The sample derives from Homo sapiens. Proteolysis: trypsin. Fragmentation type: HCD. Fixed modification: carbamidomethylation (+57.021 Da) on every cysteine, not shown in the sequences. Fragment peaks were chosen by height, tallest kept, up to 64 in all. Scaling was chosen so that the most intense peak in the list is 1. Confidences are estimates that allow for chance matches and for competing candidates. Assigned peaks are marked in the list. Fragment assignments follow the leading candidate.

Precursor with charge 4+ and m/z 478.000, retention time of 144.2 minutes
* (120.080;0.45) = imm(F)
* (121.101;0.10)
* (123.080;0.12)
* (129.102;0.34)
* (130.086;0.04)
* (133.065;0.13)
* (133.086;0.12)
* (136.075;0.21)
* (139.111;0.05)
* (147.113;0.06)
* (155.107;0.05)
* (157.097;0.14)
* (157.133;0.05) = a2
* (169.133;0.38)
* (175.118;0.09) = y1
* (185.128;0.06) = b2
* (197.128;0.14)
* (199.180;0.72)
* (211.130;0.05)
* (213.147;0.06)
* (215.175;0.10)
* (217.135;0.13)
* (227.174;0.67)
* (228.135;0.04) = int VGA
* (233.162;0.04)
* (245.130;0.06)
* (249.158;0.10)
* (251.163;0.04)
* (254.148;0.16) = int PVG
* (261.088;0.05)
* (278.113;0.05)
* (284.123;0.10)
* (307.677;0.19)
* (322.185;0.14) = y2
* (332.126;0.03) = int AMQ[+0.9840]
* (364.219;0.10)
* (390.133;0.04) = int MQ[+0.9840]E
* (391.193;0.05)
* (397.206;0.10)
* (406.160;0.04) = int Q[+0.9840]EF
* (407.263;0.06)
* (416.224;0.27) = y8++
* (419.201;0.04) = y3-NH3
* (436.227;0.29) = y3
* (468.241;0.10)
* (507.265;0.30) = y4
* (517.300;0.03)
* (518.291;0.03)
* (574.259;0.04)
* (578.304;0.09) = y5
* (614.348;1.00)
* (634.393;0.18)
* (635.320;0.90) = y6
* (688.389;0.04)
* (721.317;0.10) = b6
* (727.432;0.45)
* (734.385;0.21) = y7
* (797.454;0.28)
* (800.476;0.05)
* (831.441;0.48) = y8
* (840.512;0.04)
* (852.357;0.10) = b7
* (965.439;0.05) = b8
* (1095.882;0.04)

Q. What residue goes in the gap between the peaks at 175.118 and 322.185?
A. The step is 147.067; phenylalanine (F) has residue mass 147.068 and matches it.

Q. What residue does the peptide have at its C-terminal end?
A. Arginine, i.e. R.

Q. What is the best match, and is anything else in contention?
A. LAMQ[+0.9840]EFMILPVGAANFR, 85% or LAMQEFMILPVGAANFR at M+1, 5%
A deamidated peptide is hard to tell from a heavier isotope of the unmodified one.

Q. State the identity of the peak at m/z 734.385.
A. Ion y7 is the peak at m/z 734.385: the last 7 residues (VGAANFR), charge 1+.

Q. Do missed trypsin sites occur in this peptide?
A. The peptide contains none.